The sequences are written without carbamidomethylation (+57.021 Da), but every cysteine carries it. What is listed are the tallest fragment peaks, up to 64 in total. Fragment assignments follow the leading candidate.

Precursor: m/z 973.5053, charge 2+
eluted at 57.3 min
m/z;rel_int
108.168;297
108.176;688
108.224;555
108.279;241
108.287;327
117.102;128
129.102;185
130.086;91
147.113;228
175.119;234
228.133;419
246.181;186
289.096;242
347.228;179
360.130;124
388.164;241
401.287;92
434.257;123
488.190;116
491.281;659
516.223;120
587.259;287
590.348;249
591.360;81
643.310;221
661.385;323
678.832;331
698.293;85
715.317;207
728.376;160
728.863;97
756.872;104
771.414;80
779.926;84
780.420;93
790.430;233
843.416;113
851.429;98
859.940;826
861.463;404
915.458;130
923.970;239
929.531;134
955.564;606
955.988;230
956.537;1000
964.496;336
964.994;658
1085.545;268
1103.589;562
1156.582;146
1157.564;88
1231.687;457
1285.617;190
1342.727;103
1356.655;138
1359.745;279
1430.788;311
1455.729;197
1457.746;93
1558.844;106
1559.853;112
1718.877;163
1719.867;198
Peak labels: 147.11 y1; 246.18 y2; 347.23 y3; 434.26 y4; 491.28 y5; 590.35 y6; 661.39 y7; 790.43 y8; 861.46 y9; 1103.59 y11; 1231.69 y12; 1359.75 y13; 1430.79 y14; 1558.84 y15; 779.93 y15++; 1718.88 y16; 859.94 y16++; 923.97 y17++; 228.13 b2; 388.16 b3; 516.22 b4; 587.26 b5; 715.32 b6; 843.42 b7; 1085.55 b9; 1156.58 b10; 1285.62 b11; 643.31 b11++; 1356.66 b12; 678.83 b12++; 1455.73 b13; 756.87 b14++; 129.10 y1-H2O; 130.09 y1-NH3; 956.54 y10-H2O; 1342.73 y13-NH3; 771.41 y15-NH3++; 851.43 y16-NH3++; 915.46 y17-NH3++; 698.29 b6-NH3; 964.50 prec-H2O++; 964.99 prec-NH3++; 289.10 QC internal; 360.13 CQA internal; 488.19 QCQA internal; 1559.85 y15 iso1; 1719.87 y16 iso1
Putative peptide: VQCQAQKELAEAVGSTVK - confident, 99%
Modifications: only the fixed ones | Chemical formula: C81H140N24O29S | Monoisotopic mass: 1944.9939 Da | Error: +1.1 ppm | Bond coverage: 16 of 17 | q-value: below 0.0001 | Source protein: Polyribonucleotide nucleotidyltransferase (pnp, A0A6N2RIY3) | Residues: 215-232 | Species: Bacteroides intestinalis | Measured neutral mass: 1944.996 Da

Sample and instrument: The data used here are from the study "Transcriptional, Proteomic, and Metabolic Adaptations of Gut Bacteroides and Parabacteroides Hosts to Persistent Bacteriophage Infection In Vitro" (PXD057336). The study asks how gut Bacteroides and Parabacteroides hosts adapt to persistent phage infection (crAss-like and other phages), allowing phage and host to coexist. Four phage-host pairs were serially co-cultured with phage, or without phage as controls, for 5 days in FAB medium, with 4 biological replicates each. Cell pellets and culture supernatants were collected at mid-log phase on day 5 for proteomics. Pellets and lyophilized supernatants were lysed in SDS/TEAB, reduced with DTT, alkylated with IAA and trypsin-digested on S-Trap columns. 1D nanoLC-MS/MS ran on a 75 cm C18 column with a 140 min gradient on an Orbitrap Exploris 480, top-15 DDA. Digestion was done with trypsin. Data were collected with HCD fragmentation on Orbitrap Exploris 480.